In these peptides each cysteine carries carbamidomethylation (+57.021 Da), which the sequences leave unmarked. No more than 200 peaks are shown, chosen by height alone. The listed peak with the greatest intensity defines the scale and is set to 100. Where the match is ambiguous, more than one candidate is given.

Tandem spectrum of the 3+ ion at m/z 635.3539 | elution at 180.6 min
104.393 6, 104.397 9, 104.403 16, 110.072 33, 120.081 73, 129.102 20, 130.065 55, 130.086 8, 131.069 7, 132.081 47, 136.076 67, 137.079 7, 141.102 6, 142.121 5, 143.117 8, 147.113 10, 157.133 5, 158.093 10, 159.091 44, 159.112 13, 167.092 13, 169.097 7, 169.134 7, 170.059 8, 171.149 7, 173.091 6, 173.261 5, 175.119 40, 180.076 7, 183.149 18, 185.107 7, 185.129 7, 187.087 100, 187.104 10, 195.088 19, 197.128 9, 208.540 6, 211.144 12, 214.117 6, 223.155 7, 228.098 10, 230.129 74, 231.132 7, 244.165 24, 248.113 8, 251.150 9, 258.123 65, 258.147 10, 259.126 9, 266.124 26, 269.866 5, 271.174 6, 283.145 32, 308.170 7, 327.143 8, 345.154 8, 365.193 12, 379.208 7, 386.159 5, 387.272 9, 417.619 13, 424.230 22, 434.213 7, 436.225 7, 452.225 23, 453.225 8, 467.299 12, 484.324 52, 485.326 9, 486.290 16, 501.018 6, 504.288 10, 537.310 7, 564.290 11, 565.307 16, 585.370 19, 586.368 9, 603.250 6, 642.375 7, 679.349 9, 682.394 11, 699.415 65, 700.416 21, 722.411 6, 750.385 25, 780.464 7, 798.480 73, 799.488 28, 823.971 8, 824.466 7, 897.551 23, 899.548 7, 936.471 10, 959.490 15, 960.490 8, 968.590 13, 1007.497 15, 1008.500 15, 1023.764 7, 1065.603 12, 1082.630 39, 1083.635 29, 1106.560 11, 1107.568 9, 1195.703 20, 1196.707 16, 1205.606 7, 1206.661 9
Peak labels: y1 +R = 175.12 | y3 +VL = 387.27 | y4 +P = 484.32 | y5 +T = 585.37 | y6 +N = 699.42 | y7 +V = 798.48 | y8 +V = 897.55 | y9 +A = 968.59 | y10 +N = 1082.63 | y11 +L = 1195.70 | y15++ = 780.46 | y16++ +S = 823.97 | b2 +AW = 258.12 | b3 +S = 345.15 | b9 = 936.47 | b10 +A = 1007.50 | b11 +V = 1106.56 | y1-NH3 = 158.09 | y2-NH3 = 271.17 | y4-NH3 = 467.30 | y6-NH3 = 682.39 | y10-NH3 = 1065.60 | y14-NH3++ = 722.41 | b3-H2O = 327.14 | b15-H2O++ = 750.39 | a2 = 230.13 | internal-GH-CO = 167.09 | internal-PV-CO = 169.13 | internal-GH = 195.09 | internal-PV = 197.13 | internal-VN = 214.12 | internal-HL-CO = 223.16 | internal-HL = 251.15 | internal-SVA = 258.15 | internal-AGH = 266.12 | internal-GHL = 308.17 | internal-HLN = 365.19 | internal-AGHL = 379.21 | imm(H) = 110.07 | imm(W) = 159.09 | a2 isotope = 231.13 | b2 isotope = 259.13 | y4 isotope = 485.33 | y5 isotope = 586.37 | y6 isotope = 700.42 | y7 isotope = 799.49 | y16++ isotope = 824.47 | b10 isotope = 1008.50 | y10 isotope = 1083.64 | b11 isotope = 1107.57 | y11 isotope = 1196.71
Match: AWSVAGHLNAVVNTPVLR - near certain, 99%
Modified residues: none; Chemical formula: C86H138N26O23; Share of listed intensity explained: 54%; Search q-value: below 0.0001; Source protein: oligopeptidase A (L490_2331, A0ABR4RG06); Protein positions: 68-85; Observed mass: 1903.040 Da; Order not shown by the fragments: A1-W2, V4-H7, V16-L17

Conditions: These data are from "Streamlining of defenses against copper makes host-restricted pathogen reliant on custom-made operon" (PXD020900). organism=Bordetella bronchiseptica. Sample conditions: material: cells; medium: Stainer-Scholte medium. Proteins were subjected to digestion with trypsin. The measurements were made on Q Exactive.